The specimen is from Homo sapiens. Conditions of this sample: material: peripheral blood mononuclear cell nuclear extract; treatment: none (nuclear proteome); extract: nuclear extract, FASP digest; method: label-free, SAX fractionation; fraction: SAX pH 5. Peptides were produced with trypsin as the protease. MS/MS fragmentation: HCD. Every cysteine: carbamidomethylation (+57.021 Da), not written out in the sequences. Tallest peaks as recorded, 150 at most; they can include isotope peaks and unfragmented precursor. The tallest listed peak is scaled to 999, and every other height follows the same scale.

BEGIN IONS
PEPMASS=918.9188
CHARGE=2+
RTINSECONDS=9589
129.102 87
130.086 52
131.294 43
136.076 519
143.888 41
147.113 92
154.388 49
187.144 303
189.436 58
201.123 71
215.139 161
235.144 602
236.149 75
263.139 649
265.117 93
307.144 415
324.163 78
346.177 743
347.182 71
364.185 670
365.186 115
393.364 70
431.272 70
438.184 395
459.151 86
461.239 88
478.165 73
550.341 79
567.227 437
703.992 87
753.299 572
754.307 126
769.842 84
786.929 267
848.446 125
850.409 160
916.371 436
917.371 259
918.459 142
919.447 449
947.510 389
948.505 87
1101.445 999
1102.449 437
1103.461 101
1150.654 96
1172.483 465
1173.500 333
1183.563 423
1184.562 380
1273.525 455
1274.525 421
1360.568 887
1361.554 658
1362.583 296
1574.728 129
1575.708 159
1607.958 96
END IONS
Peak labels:
m/z 147.113: y1
m/z 307.144: y2
m/z 438.184: y3
m/z 567.227: y4
m/z 753.299: y5
m/z 916.371: y6
m/z 1101.445: y8
m/z 1172.483: y9
m/z 1273.525: y10
m/z 1360.568: y11
m/z 263.139: b2
m/z 364.185: b3
m/z 129.102: y1-H2O
m/z 130.086: y1-NH3
m/z 346.177: b3-H2O
m/z 235.144: a2
m/z 187.144: int(TL-CO)
m/z 201.123: int(LS)
m/z 215.139: int(TL)
m/z 265.117: int(YT)
m/z 136.076: immonium Y
m/z 236.149: a2 isotope
m/z 347.182: b3-H2O isotope
m/z 365.186: b3 isotope
m/z 754.307: y5 isotope
m/z 917.371: y6 isotope
m/z 1102.449: y8 isotope
m/z 1103.461: y8 2nd isotope
m/z 1274.525: y10 isotope
Candidates, best first:
1) VYTLSTAGQYWEMCK: 99%
Mods: only the fixed ones
Calculated monoisotopic mass: 1835.8222 Da
Precursor error: +0.4 ppm
Explained intensity: 68%
From protein: Tectonin beta-propeller repeat-containing protein 1 (TECPR1, Q7Z6L1)
Protein positions: 15-29
Species: Homo sapiens